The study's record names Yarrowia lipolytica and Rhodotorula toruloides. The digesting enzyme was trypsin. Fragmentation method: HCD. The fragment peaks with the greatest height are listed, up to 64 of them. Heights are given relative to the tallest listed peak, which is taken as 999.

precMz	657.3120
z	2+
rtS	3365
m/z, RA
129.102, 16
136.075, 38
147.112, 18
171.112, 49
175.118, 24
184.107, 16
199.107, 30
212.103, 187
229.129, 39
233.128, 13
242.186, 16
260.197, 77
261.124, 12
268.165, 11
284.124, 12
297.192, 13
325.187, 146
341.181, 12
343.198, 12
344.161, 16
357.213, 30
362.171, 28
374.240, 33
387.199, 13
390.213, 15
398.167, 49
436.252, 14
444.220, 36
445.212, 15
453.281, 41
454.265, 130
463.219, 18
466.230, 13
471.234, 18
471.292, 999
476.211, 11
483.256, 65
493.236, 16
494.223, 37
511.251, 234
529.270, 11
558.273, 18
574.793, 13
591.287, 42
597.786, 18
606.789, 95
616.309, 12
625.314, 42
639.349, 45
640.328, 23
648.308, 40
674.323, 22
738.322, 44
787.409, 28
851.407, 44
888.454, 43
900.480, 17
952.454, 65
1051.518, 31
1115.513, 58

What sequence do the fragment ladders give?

The precursor ion at m/z 657.3120 carries charge 2+, so its neutral mass is 1312.609 Da.

Stepping through the y ions from the C-terminus, beginning from water plus a proton (19.018):
y1 175.118: +156.100 = R
y3 387.199: +212.081 = possibly D + P
y4 444.220: +57.021 = G
y5 591.287: +147.067 = F
y6 738.322: +147.035 = M(+15.99)
y7 851.407: +113.085 = L/I
y8 952.454: +101.047 = T
y9 1115.513: +163.059 = Y
End of the y ladder to MH+: 198.10 = possibly P + T

b series (read from the N-terminus; start 1.007, a proton):
b2 199.107: +198.100 = possibly P + T
b3 362.171: +163.064 = Y
b4 463.219: +101.048 = T

Combined: [gap 198.100]YTLM(+15.99)FG[gap 212.081]R. These steps give only the mass of each gap. Mass does not tell L from I, so L stands for either.

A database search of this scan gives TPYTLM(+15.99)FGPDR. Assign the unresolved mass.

198.100 Da is TP, whose residues add up to 198.100.
212.081 Da is PD, whose residues add up to 212.080.
Total: 1312.612 Da calculated, 1312.609 Da from the precursor.

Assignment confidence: 99%
Identified fragments:
| m/z | ion |
|---|---|
| 606.79 | y10²⁺ |
| 952.45 | y8 |
| 1115.51 | y9 |
| 171.11 | a2 |
| 851.41 | y7 |
| 738.32 | y6 |
| 888.45 | y8-CH4SO |
| 591.29 | y5 |
| 625.31 | precursor-CH4SO²⁺ |
| 648.31 | precursor-H2O²⁺ |
| 136.08 | immonium Y |
| 444.22 | y4 |
| 1051.52 | y9-CH4SO |
| 199.11 | b2 |
| 362.17 | b3 |
| 787.41 | y7-CH4SO |
| 175.12 | y1 |
| 674.32 | y6-CH4SO |
| 463.22 | b4 |
| 597.79 | y10-H2O²⁺ |
| 344.16 | b3-H2O |
| 445.21 | b4-H2O |
| 387.20 | y3 |
| 574.79 | y10-CH4SO²⁺ |